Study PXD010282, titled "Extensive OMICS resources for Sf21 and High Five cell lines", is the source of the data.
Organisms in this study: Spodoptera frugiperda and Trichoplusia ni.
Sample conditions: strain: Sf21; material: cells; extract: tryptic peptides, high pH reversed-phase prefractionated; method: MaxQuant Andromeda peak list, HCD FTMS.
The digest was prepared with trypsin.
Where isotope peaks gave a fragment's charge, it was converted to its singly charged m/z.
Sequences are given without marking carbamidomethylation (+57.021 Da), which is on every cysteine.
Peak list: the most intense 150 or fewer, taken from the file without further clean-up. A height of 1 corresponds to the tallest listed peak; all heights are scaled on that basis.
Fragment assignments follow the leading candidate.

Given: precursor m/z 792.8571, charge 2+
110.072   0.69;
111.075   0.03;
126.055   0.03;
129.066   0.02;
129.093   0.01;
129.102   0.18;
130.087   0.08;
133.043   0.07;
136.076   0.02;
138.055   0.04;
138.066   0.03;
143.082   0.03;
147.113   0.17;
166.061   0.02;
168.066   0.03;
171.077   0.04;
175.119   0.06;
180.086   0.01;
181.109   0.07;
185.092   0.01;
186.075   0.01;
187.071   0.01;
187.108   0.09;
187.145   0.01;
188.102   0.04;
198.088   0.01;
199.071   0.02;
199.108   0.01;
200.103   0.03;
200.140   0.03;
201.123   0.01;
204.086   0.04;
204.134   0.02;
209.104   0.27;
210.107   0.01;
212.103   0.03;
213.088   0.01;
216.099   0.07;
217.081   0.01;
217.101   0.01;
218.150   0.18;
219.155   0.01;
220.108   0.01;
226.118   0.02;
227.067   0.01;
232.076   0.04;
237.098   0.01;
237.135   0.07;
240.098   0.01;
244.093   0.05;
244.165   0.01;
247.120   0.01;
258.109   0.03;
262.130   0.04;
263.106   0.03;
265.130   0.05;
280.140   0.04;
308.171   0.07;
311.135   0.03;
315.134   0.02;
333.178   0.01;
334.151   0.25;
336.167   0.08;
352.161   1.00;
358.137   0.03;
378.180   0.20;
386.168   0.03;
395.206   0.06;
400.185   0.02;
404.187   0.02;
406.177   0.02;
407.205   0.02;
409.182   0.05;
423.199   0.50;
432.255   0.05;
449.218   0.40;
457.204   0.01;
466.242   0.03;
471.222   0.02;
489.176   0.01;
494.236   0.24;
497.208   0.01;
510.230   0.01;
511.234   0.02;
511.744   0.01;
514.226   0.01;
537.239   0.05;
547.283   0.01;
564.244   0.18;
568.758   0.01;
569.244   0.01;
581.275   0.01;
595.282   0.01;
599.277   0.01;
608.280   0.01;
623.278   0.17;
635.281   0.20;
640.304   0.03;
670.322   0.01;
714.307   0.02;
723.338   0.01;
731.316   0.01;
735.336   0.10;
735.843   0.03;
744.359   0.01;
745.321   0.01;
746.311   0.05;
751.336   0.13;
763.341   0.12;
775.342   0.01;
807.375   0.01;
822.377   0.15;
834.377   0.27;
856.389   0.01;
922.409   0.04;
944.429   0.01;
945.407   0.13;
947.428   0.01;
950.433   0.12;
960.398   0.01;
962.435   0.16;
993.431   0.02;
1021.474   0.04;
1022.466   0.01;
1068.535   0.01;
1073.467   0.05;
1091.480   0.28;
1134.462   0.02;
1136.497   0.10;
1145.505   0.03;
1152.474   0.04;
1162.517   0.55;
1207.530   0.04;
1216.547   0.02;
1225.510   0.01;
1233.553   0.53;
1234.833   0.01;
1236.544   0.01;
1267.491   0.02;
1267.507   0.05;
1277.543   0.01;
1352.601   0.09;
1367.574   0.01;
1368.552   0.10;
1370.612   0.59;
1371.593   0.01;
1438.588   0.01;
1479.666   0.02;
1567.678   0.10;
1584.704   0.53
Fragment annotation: 147.113 y1 +K, 218.150 y2 +A, 378.180 y3 +C, 449.218 y4 +A, 564.244 y5 +D, 635.281 y6 +A, 763.341 y7 +Q, 834.377 y8 +A, 962.435 y9 +Q, 1091.480 y10 +E, 1162.517 y11 +A, 1233.553 y12 +A, 1370.612 y13 +H, 352.161 b3 +DVH, 423.199 b4 +A, 494.236 b5 +A, 623.278 b6 +E, 751.336 b7 +Q, 822.377 b8 +A, 950.433 b9 +Q, 1021.474 b10 +A, 511.234 b10^2, 1136.497 b11 +D, 1207.530 b12 +A, 1367.574 b13 +C, 129.102 y1-18, 130.087 y1-17, 200.140 y2-18, 201.123 y2-17, 746.311 y7-17, 409.182 y8-17^2, 944.429 y9-18, 945.407 y9-17, 1073.467 y10-18, 537.239 y10-18^2, 608.280 y12-18^2, 1352.601 y13-18, 334.151 b3-18, 187.108 a2, 395.206 a4, 466.242 a5, 595.282 a6, 723.338 a7, 1584.704 parent, 143.082 internal AA, 181.109 internal HA-28, 187.071 internal AD, 200.103 internal QA, 209.104 internal HA, 232.076 internal AC, 237.135 internal VH, 240.098 internal EQ-18, 258.109 internal EQ, 280.140 internal HAA, 308.171 internal VHA, 386.168 internal AQAD, 400.185 internal AAEQ, 457.204 internal EQAQ, 110.072 Imm-H, 133.043 Imm-C(cam), 111.075 Imm-H+i, 210.107 internal HA+i, 219.155 y2+i
Sequence: DVHAAEQAQADACAK (prob. 99%)
PTMs: only the fixed ones; Calculated monoisotopic mass: 1583.6998 Da; Precursor mass error: -0.1 ppm; Matched intensity: 82%; Cleavages seen: 13 of 14; Measured neutral mass: 1583.700 Da